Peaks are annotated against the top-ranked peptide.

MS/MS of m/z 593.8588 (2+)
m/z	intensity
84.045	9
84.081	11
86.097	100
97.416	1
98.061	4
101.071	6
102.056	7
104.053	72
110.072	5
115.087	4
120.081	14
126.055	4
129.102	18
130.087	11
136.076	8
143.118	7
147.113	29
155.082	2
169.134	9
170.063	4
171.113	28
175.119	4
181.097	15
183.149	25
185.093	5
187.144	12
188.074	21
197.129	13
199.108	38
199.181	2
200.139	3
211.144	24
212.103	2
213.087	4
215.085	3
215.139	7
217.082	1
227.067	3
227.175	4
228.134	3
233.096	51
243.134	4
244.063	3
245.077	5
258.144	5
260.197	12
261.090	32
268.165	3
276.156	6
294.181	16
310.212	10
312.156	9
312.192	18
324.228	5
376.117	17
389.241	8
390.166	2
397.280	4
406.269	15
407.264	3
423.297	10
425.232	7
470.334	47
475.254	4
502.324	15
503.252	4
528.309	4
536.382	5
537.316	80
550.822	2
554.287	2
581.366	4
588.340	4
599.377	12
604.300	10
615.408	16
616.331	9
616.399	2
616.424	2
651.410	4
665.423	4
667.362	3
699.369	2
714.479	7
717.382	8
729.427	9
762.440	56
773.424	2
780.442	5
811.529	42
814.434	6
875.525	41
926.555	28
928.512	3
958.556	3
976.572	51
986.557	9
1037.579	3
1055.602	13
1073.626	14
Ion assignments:
imm E-H2O 84.045
imm K-NH3 84.081
imm L/I 86.097
imm E 102.056
y1-H2O 129.102
y1-NH3 130.087
imm Y 136.076
y1 147.113
int(PT-CO) 171.113
int(PT-H2O) 181.097
a2 183.149
int(TI-CO) 187.144
int(TI-H2O) 197.129
int(PT) 199.108
int(LI-CO) 199.181
b2 211.144
int(TI) 215.139
int(LI) 227.175
y2 260.197
b3-H2O 294.181
b3 312.192
int(PLI) 324.228
int(YEP) 390.166
b4-H2O 407.264
y4 470.334
int(PTIY) 475.254
int(IYEP) 503.252
y9-H2O^2+ 528.309
y9^2+ 537.316
y5-H2O 581.366
b5 588.340
y5 599.377
int(PTIYE) 604.300
b6-H2O 699.369
b6 717.382
y6 762.440
b7 814.434
y7 875.525
y8-H2O 958.556
y8 976.572
y9 1073.626
Top candidate: IPTIYEPLIK (very strong, 99%)
Modified residues: none | Chemical formula: C58H95N11O15 | Calculated monoisotopic mass: 1185.7009 Da | Precursor mass error: +1.8 ppm | Share of listed intensity explained: 58% | Protein match: Lipase family protein (GPY51_00785, A0A6L9JHK6) | Position in protein: 264-273 | Observed mass: 1185.703 Da
Likely interfering peptide: MEDPVILLEK (2+, m/z 593.82): b2 261.090, y2 276.156, b3 376.117, y3 389.241, y4 502.324, y5 615.408, y6 714.479, y7 811.529, y8 926.555, y9 1055.602

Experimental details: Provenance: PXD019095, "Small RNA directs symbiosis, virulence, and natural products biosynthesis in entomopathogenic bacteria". Species sampled: Photorhabdus laumondii. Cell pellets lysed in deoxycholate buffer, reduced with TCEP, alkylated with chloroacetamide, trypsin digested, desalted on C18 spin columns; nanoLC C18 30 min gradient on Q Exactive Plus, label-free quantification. Proteins were proteolysed with trypsin.